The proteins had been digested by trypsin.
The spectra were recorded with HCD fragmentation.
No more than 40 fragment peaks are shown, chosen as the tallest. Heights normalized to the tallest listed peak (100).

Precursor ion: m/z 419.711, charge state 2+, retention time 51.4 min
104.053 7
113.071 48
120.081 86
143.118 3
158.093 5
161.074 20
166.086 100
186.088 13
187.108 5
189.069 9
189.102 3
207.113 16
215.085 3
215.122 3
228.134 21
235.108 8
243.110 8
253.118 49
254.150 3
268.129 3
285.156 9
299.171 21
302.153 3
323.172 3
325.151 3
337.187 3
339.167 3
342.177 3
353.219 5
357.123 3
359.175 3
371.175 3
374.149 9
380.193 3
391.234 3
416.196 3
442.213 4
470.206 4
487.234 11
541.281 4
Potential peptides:
- GMINAVSF	99%
Modified residues: none | Molecular formula: C37H59N9O11S | Neutral mass: 837.407 Da | Peptide ends: one end was not made by the enzyme | Order taken from the database: G1-M2
Assignments: 166.086 is y1; 253.118 is y2; 189.069 is b2; 302.153 is b3; 416.196 is b4; 487.234 is b5; 235.108 is y2-H2O; 470.206 is b5-NH3; 161.074 is a2; 158.093 is internal NA-CO; 186.088 is internal NA; 187.108 is internal VS; 228.134 is internal IN; 285.156 is internal NAV; 299.171 is internal INA; 359.175 is internal MIN; 104.053 is immonium M; 120.081 is immonium F